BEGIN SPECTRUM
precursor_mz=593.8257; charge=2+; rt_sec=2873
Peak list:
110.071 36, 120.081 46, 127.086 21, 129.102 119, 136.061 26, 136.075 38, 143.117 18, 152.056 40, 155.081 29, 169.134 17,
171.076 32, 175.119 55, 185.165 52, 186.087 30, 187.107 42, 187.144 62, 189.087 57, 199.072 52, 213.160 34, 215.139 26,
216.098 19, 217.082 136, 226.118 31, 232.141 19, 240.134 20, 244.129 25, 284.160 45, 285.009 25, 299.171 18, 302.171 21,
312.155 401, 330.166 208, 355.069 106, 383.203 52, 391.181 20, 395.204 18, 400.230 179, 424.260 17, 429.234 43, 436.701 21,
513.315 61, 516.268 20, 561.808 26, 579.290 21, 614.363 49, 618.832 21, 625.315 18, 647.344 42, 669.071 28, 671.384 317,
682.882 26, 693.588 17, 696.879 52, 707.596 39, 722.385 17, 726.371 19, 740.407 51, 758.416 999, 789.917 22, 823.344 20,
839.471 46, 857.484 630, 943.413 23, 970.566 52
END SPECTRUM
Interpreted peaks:
y7: 758.42
y8: 857.48
b3-H2O: 312.16
y6: 671.38
b3: 330.17
y3: 400.23
b2: 217.08
internal TI-CO: 187.14
y4: 513.32
a2: 189.09
y1: 175.12
y9: 970.57
y3-NH3: 383.20
internal IV-CO: 185.17
b2-H2O: 199.07
y7-H2O: 740.41
y5: 614.36
y8-H2O: 839.47
b4: 429.23
internal VS: 187.11
internal IV: 213.16
internal PQ: 226.12
internal TI: 215.14
internal VSG: 244.13
a3: 302.17
b5: 516.27
y5-NH3++: 299.17
ID: DTIVSGTLPQR
Chance of being right: 99%
PTMs: none; Calculated monoisotopic mass: 1185.6354 Da; Share of listed intensity explained: 76%; Cleavages seen: 8 of 10; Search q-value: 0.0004; Organism: Homo sapiens; Measured neutral mass: 1185.637 Da

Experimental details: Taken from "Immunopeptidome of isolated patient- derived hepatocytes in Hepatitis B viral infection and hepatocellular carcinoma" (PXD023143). Sample from Homo sapiens. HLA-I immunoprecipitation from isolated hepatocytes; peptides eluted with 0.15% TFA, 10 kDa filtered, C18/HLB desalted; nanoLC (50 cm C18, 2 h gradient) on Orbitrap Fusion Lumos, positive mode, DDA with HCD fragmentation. No protease step here; the peptides were measured undigested. The instrument in this experiment was Orbitrap Fusion Lumos; ions were fragmented by HCD.